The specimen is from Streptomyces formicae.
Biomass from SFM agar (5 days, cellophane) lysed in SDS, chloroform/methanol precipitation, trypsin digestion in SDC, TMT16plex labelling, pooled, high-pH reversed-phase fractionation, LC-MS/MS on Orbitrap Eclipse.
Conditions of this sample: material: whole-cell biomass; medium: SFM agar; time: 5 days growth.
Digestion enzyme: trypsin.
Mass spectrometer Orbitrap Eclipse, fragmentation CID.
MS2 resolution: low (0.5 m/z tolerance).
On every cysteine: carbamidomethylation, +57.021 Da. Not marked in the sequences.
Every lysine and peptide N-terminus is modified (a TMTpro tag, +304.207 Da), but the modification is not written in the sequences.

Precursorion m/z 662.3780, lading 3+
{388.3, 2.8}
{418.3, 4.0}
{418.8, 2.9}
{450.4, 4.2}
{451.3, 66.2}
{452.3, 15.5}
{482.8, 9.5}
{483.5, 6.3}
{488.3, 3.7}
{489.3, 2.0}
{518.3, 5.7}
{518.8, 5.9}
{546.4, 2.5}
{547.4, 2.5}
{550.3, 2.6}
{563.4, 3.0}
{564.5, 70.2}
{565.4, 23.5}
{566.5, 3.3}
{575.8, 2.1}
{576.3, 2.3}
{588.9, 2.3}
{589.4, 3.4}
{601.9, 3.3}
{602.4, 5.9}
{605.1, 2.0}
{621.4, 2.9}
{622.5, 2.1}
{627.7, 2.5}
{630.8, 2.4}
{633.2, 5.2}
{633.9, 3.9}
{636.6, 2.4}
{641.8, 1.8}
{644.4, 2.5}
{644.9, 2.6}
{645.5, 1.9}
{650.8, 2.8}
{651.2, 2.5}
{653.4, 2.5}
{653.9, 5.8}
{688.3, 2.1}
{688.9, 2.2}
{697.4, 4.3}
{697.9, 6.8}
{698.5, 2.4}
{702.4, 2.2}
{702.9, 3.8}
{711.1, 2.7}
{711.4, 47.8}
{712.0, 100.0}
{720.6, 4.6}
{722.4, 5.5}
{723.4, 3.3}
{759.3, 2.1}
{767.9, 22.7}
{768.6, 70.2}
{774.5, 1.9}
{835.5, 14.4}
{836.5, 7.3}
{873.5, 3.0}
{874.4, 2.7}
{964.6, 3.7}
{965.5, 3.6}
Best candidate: AFQAIEADDGVLK
Conf.: confident
Mods: only the fixed ones; Chemical formula: C77[13C]14H147N17[15N]4O27; Calculated mass: 1984.1126 Da; Precursor error: -0.2 ppm; Bonds covered: 5 of 12; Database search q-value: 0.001; Source protein: Ribose ABC transporter, periplasmic ribose-binding protein RbsB (KY5_6928, A0A291QKB2); Residues: 275-287; Taxon: Streptomyces formicae
Ion assignments:
| m/z | ion |
|---|---|
| 451.3 | y(1) |
| 564.5 | y(2) |
| 720.6 | y(4) |
| 722.4 | b(4) |
| 964.6 | b(6) |
| 482.8 | b(6)++ |
| 711.4 | b(11)++ |
| 767.9 | b(12)++ |
| 835.5 | y(5) or b(5) |
| 452.3 | y(1) 13C |
| 565.4 | y(2) 13C |
| 723.4 | b(4) 13C |